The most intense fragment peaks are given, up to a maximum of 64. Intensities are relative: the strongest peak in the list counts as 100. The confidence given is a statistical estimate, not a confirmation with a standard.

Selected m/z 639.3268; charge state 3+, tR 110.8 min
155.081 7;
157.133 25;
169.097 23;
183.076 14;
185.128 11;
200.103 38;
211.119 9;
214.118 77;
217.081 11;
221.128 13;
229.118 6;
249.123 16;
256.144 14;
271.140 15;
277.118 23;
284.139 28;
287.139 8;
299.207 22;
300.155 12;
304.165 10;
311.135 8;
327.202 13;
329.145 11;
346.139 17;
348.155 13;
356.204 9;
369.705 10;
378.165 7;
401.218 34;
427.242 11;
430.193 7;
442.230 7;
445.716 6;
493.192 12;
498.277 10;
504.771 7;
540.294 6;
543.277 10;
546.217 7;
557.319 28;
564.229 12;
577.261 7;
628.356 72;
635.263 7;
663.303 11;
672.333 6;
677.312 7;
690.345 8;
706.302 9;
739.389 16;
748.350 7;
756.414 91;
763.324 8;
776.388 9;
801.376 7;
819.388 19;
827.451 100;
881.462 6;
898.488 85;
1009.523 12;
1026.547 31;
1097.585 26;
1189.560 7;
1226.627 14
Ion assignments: 304.165: y2, 401.218: y3, 557.319: y4, 628.356: y5, 756.414: y6, 827.451: y7, 898.488: y8, 1026.547: y9, 1097.585: y10, 1226.627: y11, 214.118: b3, 327.202: b4, 442.230: b5, 543.277: b6, 690.345: b7, 819.388: b8, 540.294: y4-NH3, 739.389: y6-NH3, 881.462: y8-NH3, 1009.523: y9-NH3, 672.333: b7-H2O, 801.376: b8-H2O, 299.207: a4, 157.133: internal AI-CO, 185.128: internal AI, 200.103: internal AQ, 217.081: internal DT, 221.128: internal TF-CO, 229.118: internal ID, 249.123: internal TF, 256.144: internal PW-CO, 271.140: internal AQA, 277.118: internal FE, 284.139: internal PW, 300.155: internal AID, 311.135: internal EAQ-H2O, 329.145: internal EAQ, 348.155: internal FEA, 356.204: internal QAR, 378.165: internal TFE, 427.242: internal AQAR, 493.192: internal DTFE
Peptide call: AAAIDTFEAQAAQARPWV
ID confidence: very high, 99%
Modifications: none
Molecular formula: C86H130N24O26
Intensity explained: 83%
Backbone bonds with an ion: 14 of 17
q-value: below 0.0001
From protein: 3-isopropylmalate dehydratase small subunit (leuD, Q5LX07)
Protein positions: 184-201
Organism: Ruegeria pomeroyi
Order not fixed by the main ion series: W17-V18

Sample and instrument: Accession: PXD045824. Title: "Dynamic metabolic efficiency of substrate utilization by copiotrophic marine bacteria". Organisms in this study: Alteromonas macleodii and Ruegeria pomeroyi DSS-3. The sample: strain: DSS-3; material: cells; medium: glucose + acetate. Proteins were subjected to digestion with trypsin. For these measurements the instrument was Orbitrap Fusion.